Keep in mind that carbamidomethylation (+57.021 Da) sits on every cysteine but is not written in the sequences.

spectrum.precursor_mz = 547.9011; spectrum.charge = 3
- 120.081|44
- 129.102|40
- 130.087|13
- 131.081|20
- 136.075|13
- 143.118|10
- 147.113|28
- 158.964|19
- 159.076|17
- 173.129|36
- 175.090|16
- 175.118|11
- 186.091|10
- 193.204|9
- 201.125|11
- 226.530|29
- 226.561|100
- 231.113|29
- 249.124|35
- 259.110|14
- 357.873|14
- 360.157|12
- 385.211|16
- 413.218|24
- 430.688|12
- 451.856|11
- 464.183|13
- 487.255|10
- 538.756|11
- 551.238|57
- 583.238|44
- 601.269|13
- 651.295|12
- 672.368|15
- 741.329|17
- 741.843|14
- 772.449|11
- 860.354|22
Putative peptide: EFTVSAM(+15.99)HGDM(+15.99)EQK - 0.90
Molecular formula: C67H104N18O26S2
Cleavages seen: 4 of 13
Measured neutral mass: 1640.681 Da
Order not shown by the fragments: E1-V4, S5-M7, H8-D10, M11-Q13
Peak identities:
immonium F	120.08
y_1-H2O	129.10
y_1-NH3	130.09
y_1	147.11
a_2	249.12
b_2-H2O	259.11
b_3-H2O	360.16
y_7++	430.69
y_4-CH4SO	487.26
y_4	551.24
y_10++	583.24
y_7	860.35

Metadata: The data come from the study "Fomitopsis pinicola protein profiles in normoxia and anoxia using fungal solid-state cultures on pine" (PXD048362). The sample is from Fomitopsis pinicola. Proteins were subjected to digestion with trypsin. The mass spectrometer used for acquisition was Orbitrap Exploris 480.